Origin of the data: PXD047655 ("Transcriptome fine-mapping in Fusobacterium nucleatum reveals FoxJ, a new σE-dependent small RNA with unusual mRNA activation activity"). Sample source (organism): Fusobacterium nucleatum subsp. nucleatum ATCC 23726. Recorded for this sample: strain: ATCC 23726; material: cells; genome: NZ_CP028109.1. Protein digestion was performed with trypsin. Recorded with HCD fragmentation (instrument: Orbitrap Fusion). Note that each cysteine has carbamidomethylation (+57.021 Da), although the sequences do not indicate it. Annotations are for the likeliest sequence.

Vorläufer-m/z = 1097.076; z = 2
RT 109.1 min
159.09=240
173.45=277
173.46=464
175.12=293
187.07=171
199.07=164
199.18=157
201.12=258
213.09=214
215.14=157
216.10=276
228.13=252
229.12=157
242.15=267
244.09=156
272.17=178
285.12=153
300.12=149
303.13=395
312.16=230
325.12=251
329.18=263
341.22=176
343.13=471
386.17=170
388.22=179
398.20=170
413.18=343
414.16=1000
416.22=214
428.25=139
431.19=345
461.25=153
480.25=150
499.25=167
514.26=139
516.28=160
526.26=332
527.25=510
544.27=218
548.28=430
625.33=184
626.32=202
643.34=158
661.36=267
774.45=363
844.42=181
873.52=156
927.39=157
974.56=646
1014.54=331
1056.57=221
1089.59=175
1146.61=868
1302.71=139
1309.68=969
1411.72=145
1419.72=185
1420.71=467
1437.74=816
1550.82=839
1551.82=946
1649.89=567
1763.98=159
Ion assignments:
y1 +R	175.12
y4 +TAN	461.25
y5 +S	548.28
y6 +L	661.36
y7 +L	774.45
y8 +V	873.52
y9 +T	974.56
y10 +D	1089.59
y11 +G	1146.61
y12 +Y	1309.68
y13 +Q	1437.74
y14 +I	1550.82
y15 +V	1649.89
b2 +QS	216.10
b3 +S	303.13
b5 +GA	431.19
b6 +I	544.27
b7 +V	643.34
b14	1419.72
y13-NH3	1420.71
b2-NH3	199.07
b3-H2O	285.12
b4-NH3	343.13
b5-H2O	413.18
b5-NH3	414.16
b6-H2O	526.26
b6-NH3	527.25
b7-H2O	625.33
b7-NH3	626.32
a6	516.28
internal TV	201.12
internal IQ	242.15
internal SGAI	329.18
internal VIQ	341.22
y14 13C	1551.82
Candidates:
#1 QSSGAIVIQYGDTVLLSTANR: 0.99
Modified residues: none; Theoretical neutral mass: 2192.1437 Da; Share of listed intensity explained: 71%; Bond coverage: 16 of 20; From protein: Polyribonucleotide nucleotidyltransferase (pnp, Q8RIA1); Residues: 30-50; Precursor neutral mass: 2192.137 Da; Residues whose order the peaks leave open: Q1-S2, G4-A5, T18-N20